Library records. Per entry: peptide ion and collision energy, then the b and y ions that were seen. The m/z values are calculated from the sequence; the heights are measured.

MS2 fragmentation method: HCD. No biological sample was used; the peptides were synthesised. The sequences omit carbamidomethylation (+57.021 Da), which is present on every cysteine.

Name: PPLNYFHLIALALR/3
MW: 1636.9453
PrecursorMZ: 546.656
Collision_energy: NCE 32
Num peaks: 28
175.119 11 y1
288.203 3 y2
308.197 4 b3
359.240 11 y3
422.240 5 b4
435.219 94 b7²⁺
453.798 8 y8²⁺
472.324 23 y4
491.761 34 b8²⁺
527.332 4 y9²⁺
543.361 92 y5
548.303 7 b9²⁺
583.821 12 b10²⁺
585.303 10 b5
608.864 3 y10²⁺
640.364 2 b11²⁺
656.445 100 y6
665.885 17 y11²⁺
722.427 15 y12²⁺
732.372 46 b6
769.529 42 y7
770.954 42 y13²⁺
869.430 39 b7
906.588 16 y8
982.515 4 b8
1053.657 8 y9
1216.720 3 y10
1330.763 2 y11

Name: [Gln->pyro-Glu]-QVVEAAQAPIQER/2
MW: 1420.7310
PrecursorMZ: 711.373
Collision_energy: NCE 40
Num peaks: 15
175.119 61 y1
211.108 5 b2
304.162 12 y2
310.176 87 b3
432.220 12 y3
439.219 52 b4
510.256 30 b5
545.304 5 y4
581.293 6 b6
642.357 100 y5
713.394 74 y6
841.453 41 y7
912.490 39 y8
983.527 32 y9
1112.569 11 y10

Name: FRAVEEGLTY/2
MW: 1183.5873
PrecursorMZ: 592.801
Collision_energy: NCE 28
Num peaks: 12
182.081 40 y1
283.129 65 y2
304.177 2 b2
395.198 4 b7²⁺
451.740 4 b8²⁺
474.282 5 b4
502.264 33 b9²⁺
603.325 8 b5
732.367 11 b6
789.389 37 b7
902.473 100 b8
1003.521 36 b9

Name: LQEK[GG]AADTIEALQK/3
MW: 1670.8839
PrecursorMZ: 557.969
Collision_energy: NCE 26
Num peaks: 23
147.113 14 y1
242.150 29 b2
275.171 10 y2
351.213 5 y6²⁺
378.206 8 b6²⁺
388.255 7 y3
401.737 7 y7²⁺
435.719 7 b7²⁺
459.293 26 y4
486.243 9 b8²⁺
588.335 100 y5
613.330 7 b4
651.357 12 y11²⁺
684.367 14 b5
701.419 40 y6
715.878 24 y12²⁺
755.405 15 b6
779.907 15 y13²⁺
802.467 27 y7
870.432 11 b7
917.494 28 y8
971.479 23 b8
988.531 7 y9

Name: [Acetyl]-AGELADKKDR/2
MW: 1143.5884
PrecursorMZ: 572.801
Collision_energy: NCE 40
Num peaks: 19
171.076 38 b2
175.119 98 y1
290.146 17 y2
300.119 70 b3
331.185 7 y5²⁺
366.704 20 y6²⁺
413.203 11 b4
418.241 30 y3
423.246 23 y7²⁺
428.232 2 b8²⁺
487.767 3 y8²⁺
516.278 11 y9²⁺
546.336 100 y4
661.363 52 y5
732.400 90 y6
845.484 46 y7
855.457 1 b8
974.527 5 y8
1031.548 12 y9

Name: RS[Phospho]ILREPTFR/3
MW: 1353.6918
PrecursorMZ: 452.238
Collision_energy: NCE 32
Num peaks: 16
175.119 44 y1
260.648 16 y4²⁺
322.187 11 y2
324.107 11 b2
353.692 14 b5²⁺
403.219 14 y6²⁺
418.213 9 b6²⁺
423.235 15 y3
437.191 2 b3
459.761 22 y7²⁺
466.739 2 b7²⁺
516.303 32 y8²⁺
520.288 100 y4
550.275 5 b4
649.330 29 y5
805.432 2 y6

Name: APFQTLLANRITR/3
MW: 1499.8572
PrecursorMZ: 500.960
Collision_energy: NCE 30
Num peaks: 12
169.097 11 b2
175.119 4 y1
316.166 2 b3
365.720 2 y6²⁺
389.251 2 y3
422.262 6 y7²⁺
444.224 2 b4
478.804 11 y8²⁺
529.327 41 y9²⁺
593.357 61 y10²⁺
666.891 100 y11²⁺
715.417 15 y12²⁺

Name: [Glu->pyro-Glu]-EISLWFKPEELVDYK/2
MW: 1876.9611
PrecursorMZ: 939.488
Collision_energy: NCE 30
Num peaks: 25
147.113 23 y1
310.176 86 y2
312.155 10 b3
425.203 18 y3
425.239 44 b4
524.271 13 y4
560.798 4 y9²⁺
611.319 81 b5
621.314 4 b10²⁺
634.332 3 y10²⁺
637.356 12 y5
727.372 19 y11²⁺
758.387 16 b6
766.398 6 y6
783.914 5 y12²⁺
827.430 7 y13²⁺
895.441 2 y7
992.494 100 y8
1112.578 4 b9
1120.589 43 y9
1241.620 9 b10
1267.657 43 y10
1354.704 6 b11
1453.736 20 y11
1568.800 30 b13